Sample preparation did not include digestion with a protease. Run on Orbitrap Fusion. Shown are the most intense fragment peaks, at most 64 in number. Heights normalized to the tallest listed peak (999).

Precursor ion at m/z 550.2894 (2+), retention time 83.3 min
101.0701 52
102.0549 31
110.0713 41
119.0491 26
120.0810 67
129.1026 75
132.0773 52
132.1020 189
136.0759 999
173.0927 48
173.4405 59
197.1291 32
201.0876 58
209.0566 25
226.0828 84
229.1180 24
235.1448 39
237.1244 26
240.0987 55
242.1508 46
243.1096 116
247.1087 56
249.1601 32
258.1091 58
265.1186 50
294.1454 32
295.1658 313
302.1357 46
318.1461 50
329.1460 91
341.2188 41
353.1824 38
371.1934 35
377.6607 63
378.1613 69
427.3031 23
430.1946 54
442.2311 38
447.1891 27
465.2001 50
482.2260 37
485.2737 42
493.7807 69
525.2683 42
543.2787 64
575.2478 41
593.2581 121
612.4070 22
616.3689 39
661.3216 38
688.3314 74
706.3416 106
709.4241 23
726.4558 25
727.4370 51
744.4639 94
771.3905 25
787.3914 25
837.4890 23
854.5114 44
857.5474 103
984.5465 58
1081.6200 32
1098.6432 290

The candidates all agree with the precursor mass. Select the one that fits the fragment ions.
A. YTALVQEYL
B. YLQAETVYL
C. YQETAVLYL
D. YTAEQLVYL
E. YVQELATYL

The peptide is YTAEQLVYL (D).

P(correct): 0.99
Fragment assignments: imm. Q = 101.0701, imm. E = 102.0549, y1 = 132.1020, imm. Y = 136.0759, int. TA = 173.0927, int. AE = 201.0876, a2 = 237.1244, int. EQ-18 = 240.0987, int. QL = 242.1508, b2-18 = 247.1087, int. EQ = 258.1091, b2 = 265.1186, y2 = 295.1658, int. TAE = 302.1357, b3-18 = 318.1461, int. AEQ = 329.1460, int. QLV = 341.2188, int. EQL-18 = 353.1824, int. EQL = 371.1934, int. TAEQ = 430.1946, int. AEQL = 442.2311, b4-18 = 447.1891, b4 = 465.2001, b5-18 = 575.2478, b5 = 593.2581, b6-18 = 688.3314, b6 = 706.3416